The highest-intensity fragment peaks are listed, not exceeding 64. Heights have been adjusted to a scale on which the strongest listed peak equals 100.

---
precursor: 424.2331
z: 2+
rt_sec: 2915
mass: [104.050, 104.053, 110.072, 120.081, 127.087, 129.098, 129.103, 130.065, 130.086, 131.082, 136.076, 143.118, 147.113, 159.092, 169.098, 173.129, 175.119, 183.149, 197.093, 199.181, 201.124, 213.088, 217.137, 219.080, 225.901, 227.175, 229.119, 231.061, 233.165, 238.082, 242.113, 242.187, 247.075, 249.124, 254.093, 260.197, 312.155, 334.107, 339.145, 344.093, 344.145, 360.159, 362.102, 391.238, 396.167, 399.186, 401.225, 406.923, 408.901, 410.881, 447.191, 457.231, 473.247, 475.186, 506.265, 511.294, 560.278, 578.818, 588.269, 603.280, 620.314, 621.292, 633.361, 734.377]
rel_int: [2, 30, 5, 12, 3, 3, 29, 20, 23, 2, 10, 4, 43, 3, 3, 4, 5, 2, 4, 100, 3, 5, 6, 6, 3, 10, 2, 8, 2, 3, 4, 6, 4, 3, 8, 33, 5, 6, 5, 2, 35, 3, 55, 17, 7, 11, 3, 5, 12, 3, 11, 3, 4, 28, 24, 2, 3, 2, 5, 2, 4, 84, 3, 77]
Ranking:
- IIDDMIK [99%]
Modifications: none; Monoisotopic mass: 846.4521 Da; Mass error: -0.5 ppm; Cleavages seen: 6 of 6; Measured neutral mass: 846.452 Da
Identified fragments:
ion	m/z
immonium M	104.053
y1-H2O	129.103
y1-NH3	130.086
y1	147.113
a2	199.181
int(ID-CO)	201.124
int(DM-CO)	219.080
b2	227.175
int(ID)	229.119
int(DD)	231.061
y2-H2O	242.187
int(DM)	247.075
y2	260.197
int(IDD)	344.145
int(DMI)	360.159
int(DDM)	362.102
y3	391.238
b4	457.231
int(IDDM)	475.186
y4	506.265
a5	560.278
b5	588.269
y5-H2O	603.280
y5	621.292
y6	734.377

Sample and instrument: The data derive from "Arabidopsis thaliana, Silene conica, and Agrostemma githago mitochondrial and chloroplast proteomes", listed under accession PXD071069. Sample details: organism: Arabidopsis thaliana; strain: Col-0; material: purified chloroplasts from rosette leaves; time: about 9 weeks after sowing; medium: potting mix, short day (10 h light); extract: PreOmics iST lysis, S-trap tryptic digest. The peptides come from proteins digested with trypsin. Fragmentation by HCD; spectra measured on Q Exactive HF.